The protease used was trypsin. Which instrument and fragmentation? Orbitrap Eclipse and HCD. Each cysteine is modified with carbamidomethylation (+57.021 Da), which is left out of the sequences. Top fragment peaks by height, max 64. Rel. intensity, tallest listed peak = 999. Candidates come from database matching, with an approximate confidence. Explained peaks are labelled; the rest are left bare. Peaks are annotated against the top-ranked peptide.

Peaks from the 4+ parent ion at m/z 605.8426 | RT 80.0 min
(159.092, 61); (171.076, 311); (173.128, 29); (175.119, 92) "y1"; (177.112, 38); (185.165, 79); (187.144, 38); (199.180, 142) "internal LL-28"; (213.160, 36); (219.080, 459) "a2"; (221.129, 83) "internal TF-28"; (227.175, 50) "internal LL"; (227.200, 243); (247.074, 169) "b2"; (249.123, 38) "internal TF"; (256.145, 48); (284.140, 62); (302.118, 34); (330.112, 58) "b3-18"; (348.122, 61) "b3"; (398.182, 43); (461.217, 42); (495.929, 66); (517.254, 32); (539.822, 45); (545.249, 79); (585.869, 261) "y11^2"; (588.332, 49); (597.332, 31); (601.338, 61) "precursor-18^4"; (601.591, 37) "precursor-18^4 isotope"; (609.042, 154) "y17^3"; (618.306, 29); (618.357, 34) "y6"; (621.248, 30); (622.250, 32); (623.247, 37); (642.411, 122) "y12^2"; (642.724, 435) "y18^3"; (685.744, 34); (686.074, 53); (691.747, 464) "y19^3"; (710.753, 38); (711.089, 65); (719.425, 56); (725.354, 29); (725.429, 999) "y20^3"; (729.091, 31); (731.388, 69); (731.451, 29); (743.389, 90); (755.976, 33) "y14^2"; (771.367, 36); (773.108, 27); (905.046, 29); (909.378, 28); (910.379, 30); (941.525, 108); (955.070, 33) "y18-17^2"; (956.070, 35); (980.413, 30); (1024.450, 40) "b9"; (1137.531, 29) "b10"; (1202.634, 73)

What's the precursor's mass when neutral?
2419.341 Da, which is the difference m/z − 1.00728 multiplied by 4.

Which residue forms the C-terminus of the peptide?
R = arginine.

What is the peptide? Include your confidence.
DMTFTSARNLLGILRLSTALAR, probability 99%

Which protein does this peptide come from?
DNA replication licensing factor Mcm7 (Mcm7, Q9XYU0), residues 597 to 618.

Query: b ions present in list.
b2, b3, b9 and b10.

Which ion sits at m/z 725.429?
You are looking at y20^3 at m/z 725.429, which corresponds to the last 20 residues (TFTSARNLLGILRLSTALAR), charge 3+.

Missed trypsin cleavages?
2 skipped, after R8 and R15.